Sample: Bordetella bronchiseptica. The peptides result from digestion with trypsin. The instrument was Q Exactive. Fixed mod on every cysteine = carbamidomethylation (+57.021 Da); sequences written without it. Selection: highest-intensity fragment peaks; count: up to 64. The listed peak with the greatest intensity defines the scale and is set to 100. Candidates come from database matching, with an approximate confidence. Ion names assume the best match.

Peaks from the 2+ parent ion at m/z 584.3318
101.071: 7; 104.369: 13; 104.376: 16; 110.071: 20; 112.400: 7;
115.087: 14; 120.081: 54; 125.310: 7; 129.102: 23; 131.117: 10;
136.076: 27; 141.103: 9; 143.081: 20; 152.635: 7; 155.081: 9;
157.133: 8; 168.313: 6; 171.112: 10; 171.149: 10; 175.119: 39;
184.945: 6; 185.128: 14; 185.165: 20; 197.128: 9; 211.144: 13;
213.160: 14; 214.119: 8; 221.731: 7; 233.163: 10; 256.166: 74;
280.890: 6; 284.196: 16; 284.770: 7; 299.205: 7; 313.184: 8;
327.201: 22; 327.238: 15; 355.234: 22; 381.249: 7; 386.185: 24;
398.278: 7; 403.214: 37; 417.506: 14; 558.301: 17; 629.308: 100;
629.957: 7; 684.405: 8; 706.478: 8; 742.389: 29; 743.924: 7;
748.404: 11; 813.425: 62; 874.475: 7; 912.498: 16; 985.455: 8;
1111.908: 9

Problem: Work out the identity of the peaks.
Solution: 175.119 -> y1, 403.214 -> y3, 629.308 -> y5, 742.389 -> y6, 813.425 -> y7, 912.498 -> y8, 143.081 -> b2, 256.166 -> b3, 355.234 -> b4, 386.185 -> y3-NH3, 115.087 -> a2, 327.238 -> a4, 157.133 -> int(AL-CO), 171.112 -> int(VA), 185.128 -> int(AL), 185.165 -> int(LV-CO), 211.144 -> int(LP), 213.160 -> int(LV), 284.196 -> int(ALV), 381.249 -> int(VALP)

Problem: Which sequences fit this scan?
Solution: AALVALPEPMR (99%)

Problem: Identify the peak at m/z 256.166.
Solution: The annotation at m/z 256.166 is b3, which stands for the first 3 residues (AAL), charge 1+.

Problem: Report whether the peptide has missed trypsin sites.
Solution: No missed cleavages.

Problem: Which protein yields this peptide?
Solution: Thiopurine S-methyltransferase (tpm, Q7WM36), residues 124 to 134.